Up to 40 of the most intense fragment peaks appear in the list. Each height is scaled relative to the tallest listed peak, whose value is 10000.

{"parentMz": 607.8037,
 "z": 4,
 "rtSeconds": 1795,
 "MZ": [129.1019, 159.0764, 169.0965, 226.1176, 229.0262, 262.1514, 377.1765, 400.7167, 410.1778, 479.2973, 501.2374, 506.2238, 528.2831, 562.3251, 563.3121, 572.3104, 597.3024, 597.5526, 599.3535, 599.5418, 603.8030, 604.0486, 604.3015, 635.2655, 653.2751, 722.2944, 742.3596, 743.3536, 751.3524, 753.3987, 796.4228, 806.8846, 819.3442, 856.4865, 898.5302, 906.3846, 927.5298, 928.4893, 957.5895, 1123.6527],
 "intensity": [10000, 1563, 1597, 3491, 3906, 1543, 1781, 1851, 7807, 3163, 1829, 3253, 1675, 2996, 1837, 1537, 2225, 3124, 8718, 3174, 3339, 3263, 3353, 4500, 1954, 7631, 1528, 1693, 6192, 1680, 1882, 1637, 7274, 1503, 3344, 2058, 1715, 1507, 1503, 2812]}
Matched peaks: {"262.1514": "y2 +RS", "377.1765": "y3 +D", "506.2238": "y4 +E", "635.2655": "y5 +E", "722.2944": "y6 +S", "819.3442": "y7 +P", "410.1778": "y7²⁺", "906.3846": "y8 +S", "653.2751": "y13²⁺", "129.1019": "b2²⁺ +KK", "898.5302": "b9", "1123.6527": "b11 +PQ", "562.3251": "b11²⁺", "753.3987": "b16-NH3²⁺", "796.4228": "b17-H2O²⁺", "159.0764": "internal-AS", "169.0965": "internal-PA", "226.1176": "internal-PQ"}
First choice: KKLIAGAESPQPASGSSPSEEDRS
Assignment confidence: 90%
Modified residues: none | Molecular formula: C100H166N30O40 | Matched intensity: 53% | Cleavages seen: 10 of 23 | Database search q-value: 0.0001 | Measured neutral mass: 2427.186 Da

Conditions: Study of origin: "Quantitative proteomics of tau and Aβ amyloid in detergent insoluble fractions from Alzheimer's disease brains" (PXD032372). The sample material stems from Homo sapiens. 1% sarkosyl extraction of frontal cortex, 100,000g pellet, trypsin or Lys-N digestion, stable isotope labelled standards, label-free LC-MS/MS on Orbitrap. Recorded for this sample: material: frontal cortex; clinical group: Alzheimer's disease. Peptides were produced with Lys-N as the protease. Run on Orbitrap Eclipse, fragmented with HCD.